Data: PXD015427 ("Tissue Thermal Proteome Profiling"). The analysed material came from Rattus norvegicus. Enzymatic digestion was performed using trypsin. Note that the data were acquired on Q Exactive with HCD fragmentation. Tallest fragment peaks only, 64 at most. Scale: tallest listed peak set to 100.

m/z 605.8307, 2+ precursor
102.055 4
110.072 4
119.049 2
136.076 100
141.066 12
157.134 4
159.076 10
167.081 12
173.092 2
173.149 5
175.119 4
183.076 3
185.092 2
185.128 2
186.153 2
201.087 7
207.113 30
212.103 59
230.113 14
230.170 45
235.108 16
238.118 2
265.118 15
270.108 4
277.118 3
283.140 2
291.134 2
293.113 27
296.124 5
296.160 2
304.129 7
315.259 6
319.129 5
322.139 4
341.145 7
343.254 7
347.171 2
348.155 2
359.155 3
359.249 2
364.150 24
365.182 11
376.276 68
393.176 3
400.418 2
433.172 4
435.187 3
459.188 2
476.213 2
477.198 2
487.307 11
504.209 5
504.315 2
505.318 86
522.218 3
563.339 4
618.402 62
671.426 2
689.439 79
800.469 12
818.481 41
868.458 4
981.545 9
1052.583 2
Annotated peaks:
- y1, 376.28
- y2, 505.32
- y3, 618.40
- y4, 689.44
- y5, 818.48
- y6, 981.55
- y7, 1052.58
- b2, 159.08
- b3, 230.11
- b4, 393.18
- b5, 522.22
- y1-NH3, 359.25
- y2-H2O, 487.31
- y4-H2O, 671.43
- y5-H2O, 800.47
- b2-H2O, 141.07
- b3-H2O, 212.10
- b5-H2O, 504.21
- a4, 365.18
- AL-CO internal, 157.13
- EA-CO internal, 173.09
- EA-H2O internal, 183.08
- AL internal, 185.13
- EA internal, 201.09
- AY-CO internal, 207.11
- AY internal, 235.11
- YE-CO internal, 265.12
- YE internal, 293.11
- SAY-H2O internal, 304.13
- SAY internal, 322.14
- AYE internal, 364.15
- AYEA internal, 435.19
- imm E, 102.06
- imm Y, 136.08
- intact tag, 230.17
Ranking:
1) ASAYEALEK(+229.16) (confident, 99%)
Modifications: a TMT 6/10/11-plex tag on K9
Elemental formula: C51[13C]4H88N11[15N]O18
Calculated mass: 1209.6444 Da
Cleavages seen: 7 of 8
Protein's organism: Rattus norvegicus
Neutral mass: 1209.647 Da